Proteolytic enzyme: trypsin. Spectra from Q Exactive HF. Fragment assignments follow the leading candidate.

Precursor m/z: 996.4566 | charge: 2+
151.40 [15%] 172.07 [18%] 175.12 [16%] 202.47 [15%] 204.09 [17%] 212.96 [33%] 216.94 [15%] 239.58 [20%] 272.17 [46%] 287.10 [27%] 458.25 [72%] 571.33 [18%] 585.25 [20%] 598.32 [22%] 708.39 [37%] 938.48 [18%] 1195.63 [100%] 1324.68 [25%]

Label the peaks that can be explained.
m/z 175.12: y1
m/z 272.17: y2
m/z 458.25: y3
m/z 571.33: y4
m/z 708.39: y5
m/z 1195.63: y9
m/z 598.32: y9²⁺
m/z 1324.68: y10
m/z 172.07: b2
m/z 287.10: b3

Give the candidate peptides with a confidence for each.
NGDYAM(ox)EPNYLHIWPR
Confidence: almost certain

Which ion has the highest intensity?
At m/z 1195.63 the ion is y9, which denotes the last 9 residues (PNYLHIWPR), charge 1+.